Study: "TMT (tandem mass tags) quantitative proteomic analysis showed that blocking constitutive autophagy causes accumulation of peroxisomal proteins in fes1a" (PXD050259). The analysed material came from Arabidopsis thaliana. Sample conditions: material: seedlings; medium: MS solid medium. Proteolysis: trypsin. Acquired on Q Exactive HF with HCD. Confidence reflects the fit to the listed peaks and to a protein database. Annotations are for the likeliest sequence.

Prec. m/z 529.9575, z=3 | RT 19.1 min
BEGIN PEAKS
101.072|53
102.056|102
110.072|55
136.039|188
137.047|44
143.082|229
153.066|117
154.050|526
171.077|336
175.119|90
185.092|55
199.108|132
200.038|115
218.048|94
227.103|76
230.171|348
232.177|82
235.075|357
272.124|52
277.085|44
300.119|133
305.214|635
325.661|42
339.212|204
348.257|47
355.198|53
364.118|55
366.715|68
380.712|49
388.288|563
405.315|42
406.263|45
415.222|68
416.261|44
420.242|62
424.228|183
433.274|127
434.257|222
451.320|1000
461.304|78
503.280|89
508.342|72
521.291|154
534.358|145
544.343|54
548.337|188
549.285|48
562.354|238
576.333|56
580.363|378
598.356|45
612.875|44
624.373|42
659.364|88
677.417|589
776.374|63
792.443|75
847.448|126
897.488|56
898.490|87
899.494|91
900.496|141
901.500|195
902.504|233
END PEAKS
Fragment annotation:
mz,ion
102.056,immonium E
171.077,b2-CH4SO+
235.075,b2+
300.119,b3-CH4SO+
305.214,tag ion
339.212,y3++
364.118,b3+
451.320,y1+
562.354,y2-H2O+
580.363,y2+
612.875,y5++
677.417,y3+
792.443,y4+
847.448,b5-CH4SO+
Assignment: SM[Oxidation]EK[TMTpro]DPEK[TMTpro] [99%]
Modified residues: oxidation on M2, a TMTpro tag on K4 and a TMTpro tag on K8
Formula: C55[13C]14H116N12[15N]4O23S
Intensity explained: 42%
Bonds covered: 6 of 7
Source protein: Chlorophyll a-b binding protein 6, chloroplastic (LHCA1, Q01667)
Protein's organism: Arabidopsis thaliana